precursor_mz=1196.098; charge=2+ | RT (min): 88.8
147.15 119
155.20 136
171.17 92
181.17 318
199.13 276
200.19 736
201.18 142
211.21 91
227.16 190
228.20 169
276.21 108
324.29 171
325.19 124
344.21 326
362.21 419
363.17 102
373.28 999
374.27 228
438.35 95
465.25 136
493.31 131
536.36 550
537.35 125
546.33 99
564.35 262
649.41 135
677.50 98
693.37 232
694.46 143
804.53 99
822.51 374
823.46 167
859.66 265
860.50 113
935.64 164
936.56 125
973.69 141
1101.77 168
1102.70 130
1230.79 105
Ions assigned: y1 (147.15), a2 (200.19), b2-NH3 (211.21), b2 (228.20), y2 (276.21), y3 (373.28), y3 iso1 (374.27), y4 (536.36), y4 iso1 (537.35), y5 (649.41), y7 (859.66), y7 iso1 (860.50), y8 (973.69), y10 (1101.77), y10 iso1 (1102.70)
First choice: [Carbamidomethyl]-GIPTYMAEEIQGANPILYPEK - 0.55; alternatively GIPTYM[Carbamidomethyl]AEEIQGANPILYPEK - 0.05
The fragments leave the site open.
Measured neutral mass: 2390.181 Da

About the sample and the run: The protein sample was treated with trypsin for digestion. Spectra were acquired by HCD fragmentation. Fragments were measured at unit resolution, so match them within 0.5 m/z.